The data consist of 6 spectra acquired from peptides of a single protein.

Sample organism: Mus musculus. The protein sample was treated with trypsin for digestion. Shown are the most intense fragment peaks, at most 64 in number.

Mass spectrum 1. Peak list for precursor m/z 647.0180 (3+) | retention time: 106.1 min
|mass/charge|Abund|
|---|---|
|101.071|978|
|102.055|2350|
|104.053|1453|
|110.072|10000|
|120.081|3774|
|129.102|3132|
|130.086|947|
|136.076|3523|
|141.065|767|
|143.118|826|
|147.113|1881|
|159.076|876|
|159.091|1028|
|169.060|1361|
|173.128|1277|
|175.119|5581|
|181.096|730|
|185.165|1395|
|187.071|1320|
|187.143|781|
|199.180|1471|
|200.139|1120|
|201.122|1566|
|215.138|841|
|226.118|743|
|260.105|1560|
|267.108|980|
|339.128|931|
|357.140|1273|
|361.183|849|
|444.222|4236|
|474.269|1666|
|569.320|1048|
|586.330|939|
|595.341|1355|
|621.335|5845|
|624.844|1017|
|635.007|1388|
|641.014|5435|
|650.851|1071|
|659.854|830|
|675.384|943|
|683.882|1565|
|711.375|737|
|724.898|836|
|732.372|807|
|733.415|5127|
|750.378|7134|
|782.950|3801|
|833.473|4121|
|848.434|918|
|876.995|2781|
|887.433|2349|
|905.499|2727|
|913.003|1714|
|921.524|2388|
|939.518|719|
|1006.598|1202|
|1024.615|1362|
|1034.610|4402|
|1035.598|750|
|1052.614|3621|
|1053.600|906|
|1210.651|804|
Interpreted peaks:
a1 102.055
immonium H 110.072
immonium F 120.081
a2 159.076
b2-H2O 169.060
int. TV-CO 173.128
y1 175.119
y3^2 181.096
b2 187.071
int. TV 201.122
int. HE 267.108
b4-H2O 357.140
y3 361.183
y7^2 444.222
y4 474.269
b11-H2O^2 586.330
b11^2 595.341
y5 621.335
precursor-H2O^3 641.014
b12-H2O^2 650.851
b12^2 659.854
y11^2 683.882
b7-H2O 711.375
y12-NH3^2 724.898
y6-H2O 732.372
y12^2 733.415
y6 750.378
y13^2 782.950
y14^2 833.473
y15^2 876.995
y7 887.433
y16^2 905.499
b9-H2O 921.524
b9 939.518
a10 1024.615
b10-H2O 1034.610
b10-NH3 1035.598
b10 1052.614
y10 1210.651
Sequence: EGSTVVRPLLHEFLADR - secure

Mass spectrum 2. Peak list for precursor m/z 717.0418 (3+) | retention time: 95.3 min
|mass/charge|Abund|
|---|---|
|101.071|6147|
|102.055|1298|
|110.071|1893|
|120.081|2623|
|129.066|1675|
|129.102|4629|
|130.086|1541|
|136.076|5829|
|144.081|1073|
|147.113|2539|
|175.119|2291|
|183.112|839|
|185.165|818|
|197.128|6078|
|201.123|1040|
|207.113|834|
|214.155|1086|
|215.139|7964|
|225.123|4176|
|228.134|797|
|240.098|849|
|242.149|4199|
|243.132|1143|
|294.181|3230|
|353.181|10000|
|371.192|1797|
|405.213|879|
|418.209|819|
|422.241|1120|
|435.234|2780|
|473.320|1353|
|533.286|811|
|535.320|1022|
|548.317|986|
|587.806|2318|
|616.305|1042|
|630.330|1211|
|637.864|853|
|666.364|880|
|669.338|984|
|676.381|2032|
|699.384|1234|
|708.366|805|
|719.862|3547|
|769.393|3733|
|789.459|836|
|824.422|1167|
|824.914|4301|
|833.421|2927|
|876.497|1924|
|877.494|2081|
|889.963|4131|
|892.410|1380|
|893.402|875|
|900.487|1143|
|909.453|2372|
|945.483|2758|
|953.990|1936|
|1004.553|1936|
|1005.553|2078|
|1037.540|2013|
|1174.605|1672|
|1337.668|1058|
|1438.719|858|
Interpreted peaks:
immonium Q 101.071
a1 102.055
immonium H 110.071
immonium F 120.081
y1-H2O 129.102
y1-NH3 130.086
immonium Y 136.076
y1 147.113
int. VT-H2O 183.112
int. VT 201.123
int. LQ-CO 214.155
a2 215.139
b2-H2O 225.123
int. QV 228.134
int. LQ 242.149
b2 243.132
y2 294.181
b3-H2O 353.181
b3 371.192
y3-NH3 405.213
y3 422.241
y4 535.320
y9^2 587.806
y5 666.364
y10^2 669.338
y11^2 719.862
y12^2 769.393
y13-H2O^2 824.422
y13-NH3^2 824.914
y13^2 833.421
y14^2 889.963
y7 909.453
y15-NH3^2 945.483
y15^2 953.990
y8 1037.540
y9 1174.605
y10 1337.668
y11 1438.719
Sequence: ELQLQVTYHKNEMLQFK - secure
Probably co-isolated: EQKFETM(+15.99)YAQSLQIPYR [z=3] - y1 175.119, y3 435.234, y4 548.317, y5 676.381, y6 789.459, y7 876.497, y8 1004.553

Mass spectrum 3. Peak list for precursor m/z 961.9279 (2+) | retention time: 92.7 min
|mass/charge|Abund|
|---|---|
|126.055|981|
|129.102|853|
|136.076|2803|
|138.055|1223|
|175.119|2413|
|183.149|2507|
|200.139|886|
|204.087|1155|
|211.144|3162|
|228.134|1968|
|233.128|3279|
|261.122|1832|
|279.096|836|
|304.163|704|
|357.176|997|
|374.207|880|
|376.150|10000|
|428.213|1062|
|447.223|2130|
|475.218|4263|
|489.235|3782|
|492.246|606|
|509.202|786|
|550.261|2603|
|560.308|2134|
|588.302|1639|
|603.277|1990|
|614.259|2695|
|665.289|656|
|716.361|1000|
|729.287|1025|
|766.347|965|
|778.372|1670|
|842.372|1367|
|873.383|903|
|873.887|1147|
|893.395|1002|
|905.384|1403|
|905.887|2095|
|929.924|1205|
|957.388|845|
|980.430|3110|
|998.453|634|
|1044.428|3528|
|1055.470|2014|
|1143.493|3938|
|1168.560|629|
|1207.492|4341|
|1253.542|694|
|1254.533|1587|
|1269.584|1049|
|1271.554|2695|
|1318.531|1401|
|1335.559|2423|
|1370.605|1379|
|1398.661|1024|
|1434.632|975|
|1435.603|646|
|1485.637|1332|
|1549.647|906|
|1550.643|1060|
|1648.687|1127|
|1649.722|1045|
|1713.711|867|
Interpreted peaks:
immonium Y 136.076
y1 175.119
a2 183.149
b2 211.144
y2 304.163
b3 374.207
int. PYD 376.150
int. PYDV 475.218
b4 489.235
y4-CH4SO 550.261
a5 560.308
b5 588.302
int. PYDVQ 603.277
y4 614.259
y5-CH4SO 665.289
b6 716.361
y5 729.287
y6-CH4SO 778.372
y6 842.372
y14-CH4SO^2 873.383
y14-CH4SO^2 iso1 873.887
y7-CH4SO 893.395
y14^2 905.384
y14^2 iso1 905.887
precursor-CH4SO^2 929.924
y7 957.388
y8-CH4SO 980.430
y8 1044.428
y9-CH4SO 1143.493
y9 1207.492
y10-CH4SO 1271.554
y10-NH3 1318.531
y10 1335.559
y11 1434.632
y12 1549.647
y12 iso1 1550.643
Sequence: IPYDVQYSDIDYM(+15.99)ER - secure

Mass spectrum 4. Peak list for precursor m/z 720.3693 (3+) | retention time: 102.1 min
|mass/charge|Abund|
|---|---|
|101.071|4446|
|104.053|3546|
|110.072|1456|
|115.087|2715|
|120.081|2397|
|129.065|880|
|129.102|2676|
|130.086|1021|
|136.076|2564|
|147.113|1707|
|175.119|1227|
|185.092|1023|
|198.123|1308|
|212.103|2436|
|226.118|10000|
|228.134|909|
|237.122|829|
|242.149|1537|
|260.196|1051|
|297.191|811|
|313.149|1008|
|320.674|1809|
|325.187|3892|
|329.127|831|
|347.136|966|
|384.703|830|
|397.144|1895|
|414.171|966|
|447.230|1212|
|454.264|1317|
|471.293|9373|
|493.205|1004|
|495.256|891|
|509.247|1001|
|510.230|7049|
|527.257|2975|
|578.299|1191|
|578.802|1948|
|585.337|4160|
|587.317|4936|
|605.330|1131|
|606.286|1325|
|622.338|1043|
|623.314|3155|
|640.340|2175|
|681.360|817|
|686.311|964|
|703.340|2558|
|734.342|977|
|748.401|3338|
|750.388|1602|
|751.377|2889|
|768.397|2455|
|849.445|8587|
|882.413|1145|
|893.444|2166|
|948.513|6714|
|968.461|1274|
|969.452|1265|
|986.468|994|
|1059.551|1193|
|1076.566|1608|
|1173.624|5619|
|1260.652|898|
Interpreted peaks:
a1 101.071
immonium M 104.053
y1-H2O 129.102
y1-NH3 130.086
immonium Y 136.076
y1 147.113
int. SP 185.092
int. PQ-CO 198.123
int. NP 212.103
int. PQ 226.118
int. NL 228.134
int. LQ 242.149
y2 260.196
int. SPQ 313.149
int. PQV 325.187
int. QMS-H2O 329.127
int. QMS 347.136
b4-NH3 397.144
b4 414.171
y4-NH3 454.264
y4 471.293
b5-H2O 509.247
b5-NH3 510.230
b5 527.257
y10-NH3^2 578.802
y5 585.337
y10^2 587.317
b6-H2O 622.338
b6-NH3 623.314
b6 640.340
int. PQVTYN 703.340
y6 748.401
b7-H2O 750.388
b7-NH3 751.377
b7 768.397
y7 849.445
b8-NH3 882.413
y8 948.513
b9-H2O 968.461
b9-NH3 969.452
b9 986.468
y9-NH3 1059.551
y9 1076.566
y10 1173.624
y11 1260.652
Sequence: QNGNLLQMSPQVTYNPNLK - secure

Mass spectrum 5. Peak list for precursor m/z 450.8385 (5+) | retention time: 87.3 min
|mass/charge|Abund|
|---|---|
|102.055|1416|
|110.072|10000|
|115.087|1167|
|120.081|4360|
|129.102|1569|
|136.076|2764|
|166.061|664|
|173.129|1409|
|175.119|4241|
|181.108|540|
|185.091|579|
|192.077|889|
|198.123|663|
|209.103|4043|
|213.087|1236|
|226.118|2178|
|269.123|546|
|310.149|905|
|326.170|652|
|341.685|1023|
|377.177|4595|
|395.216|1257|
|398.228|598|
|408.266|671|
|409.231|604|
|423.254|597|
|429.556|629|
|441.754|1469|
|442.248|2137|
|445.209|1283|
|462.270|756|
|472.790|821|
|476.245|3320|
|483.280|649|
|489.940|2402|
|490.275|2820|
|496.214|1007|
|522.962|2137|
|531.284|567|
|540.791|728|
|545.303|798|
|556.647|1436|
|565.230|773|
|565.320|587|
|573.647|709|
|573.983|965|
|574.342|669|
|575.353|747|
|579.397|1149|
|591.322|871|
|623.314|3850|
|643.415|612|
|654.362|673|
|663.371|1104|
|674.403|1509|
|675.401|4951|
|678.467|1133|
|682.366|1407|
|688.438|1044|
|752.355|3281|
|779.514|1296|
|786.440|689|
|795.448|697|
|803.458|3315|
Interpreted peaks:
immonium E 102.055
immonium H 110.072
immonium F 120.081
y1 175.119
a2 181.108
b2 209.103
b3 310.149
y3 377.177
y7^2 445.209
y4 476.245
y12^3 489.940
y12^3 iso1 490.275
b5 496.214
y13^3 522.962
y14^3 556.647
b6-H2O 565.230
y5 623.314
y6 752.355
Sequence: AHTEGSTVVRPLLHEFVSDR - secure

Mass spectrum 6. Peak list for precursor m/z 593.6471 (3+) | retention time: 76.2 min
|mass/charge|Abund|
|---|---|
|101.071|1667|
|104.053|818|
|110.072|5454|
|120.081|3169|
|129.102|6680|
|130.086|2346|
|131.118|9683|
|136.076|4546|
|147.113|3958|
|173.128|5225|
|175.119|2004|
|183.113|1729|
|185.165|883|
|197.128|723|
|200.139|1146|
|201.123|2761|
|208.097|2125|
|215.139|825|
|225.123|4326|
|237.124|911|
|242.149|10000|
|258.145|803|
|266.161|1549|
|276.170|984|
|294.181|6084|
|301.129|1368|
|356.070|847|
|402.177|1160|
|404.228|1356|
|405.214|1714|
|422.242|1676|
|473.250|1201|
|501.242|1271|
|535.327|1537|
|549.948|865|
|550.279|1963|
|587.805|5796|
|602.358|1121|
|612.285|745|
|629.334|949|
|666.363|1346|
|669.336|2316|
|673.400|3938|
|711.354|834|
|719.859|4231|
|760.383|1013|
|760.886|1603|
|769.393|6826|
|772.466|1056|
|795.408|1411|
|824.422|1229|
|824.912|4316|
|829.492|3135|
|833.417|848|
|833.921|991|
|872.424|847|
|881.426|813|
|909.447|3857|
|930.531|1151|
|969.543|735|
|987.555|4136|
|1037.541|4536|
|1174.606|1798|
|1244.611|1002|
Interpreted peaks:
immonium Q 101.071
immonium M 104.053
immonium H 110.072
immonium F 120.081
y1-H2O 129.102
y1-NH3 130.086
immonium Y 136.076
y1 147.113
int. VT-CO 173.128
int. VT-H2O 183.113
int. VT 201.123
b2-NH3 225.123
b2 242.149
int. HK 266.161
y2-H2O 276.170
y2 294.181
int. YH 301.129
int. TYH 402.177
y3-H2O 404.228
y3-NH3 405.214
y3 422.242
int. VTYH 501.242
y4 535.327
y9^2 587.805
y5 666.363
y10^2 669.336
y11^2 719.859
y12-H2O^2 760.383
y12-NH3^2 760.886
y12^2 769.393
y6 795.408
y13-H2O^2 824.422
y13-NH3^2 824.912
y13^2 833.417
y13^2 iso1 833.921
y7 909.447
y8 1037.541
y9 1174.606
b10 1244.611
Sequence: LQVTYHKNEMLQFK - secure

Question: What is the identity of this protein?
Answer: Sucrase-isomaltase, intestinal (Mgam, A0A571BF69).